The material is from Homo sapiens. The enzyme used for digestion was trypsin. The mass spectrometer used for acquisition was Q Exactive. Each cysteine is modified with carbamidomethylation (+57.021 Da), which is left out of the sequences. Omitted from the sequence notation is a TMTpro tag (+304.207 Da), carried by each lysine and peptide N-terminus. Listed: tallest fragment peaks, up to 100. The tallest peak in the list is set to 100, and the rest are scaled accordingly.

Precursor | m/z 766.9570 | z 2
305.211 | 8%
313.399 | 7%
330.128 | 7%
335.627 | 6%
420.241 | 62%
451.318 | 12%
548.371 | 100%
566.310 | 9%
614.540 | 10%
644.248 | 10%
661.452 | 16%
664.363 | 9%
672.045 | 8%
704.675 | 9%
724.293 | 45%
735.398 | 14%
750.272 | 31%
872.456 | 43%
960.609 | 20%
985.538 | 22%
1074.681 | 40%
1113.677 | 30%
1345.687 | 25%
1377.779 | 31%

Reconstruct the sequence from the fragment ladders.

Precursor neutral mass is 1531.899 Da (m/z 766.9570, charge state 2+).

The y ladder begins at 19.018 (water plus a proton) and is read from the C-terminus:
y1 451.318: +432.300 = K(+304.21)
y2 548.371: +97.053 = P
y3 661.452: +113.081 = L/I
y ion 1113.677: +452.225 = residues not identified by this step
Final y -> MH+: 419.23 = D with the terminal +304.21

b series, read from the N-terminus, starting from a proton (1.007):
b1 420.241: +419.234 = D with the terminal +304.21
b3 664.363: +244.122 = a gap (could be F + P, or L/I + M, in either order)
b4 735.398: +71.035 = A
b5 872.456: +137.058 = H
b6 985.538: +113.082 = L/I
Step from the final b ion to the whole peptide (MH+ - H2O): 529.36 = a gap (could be K(+304.21) + P, in either order)

What the steps support is D[244.122 Da]AHLPK; they leave the rest open. I and L are not distinguished.

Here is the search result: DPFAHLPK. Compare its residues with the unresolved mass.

- PF: calculated 244.121, observed 244.122
Its calculated mass is 1531.901 Da, and the precursor gives 1531.899.

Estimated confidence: high
What each peak is:
whole tag: 305.211
b1: 420.241
y1: 451.318
y2: 548.371
PFAHL internal: 566.310
y3: 661.452
b3: 664.363
b4: 735.398
b5: 872.456
b6: 985.538
y7: 1113.677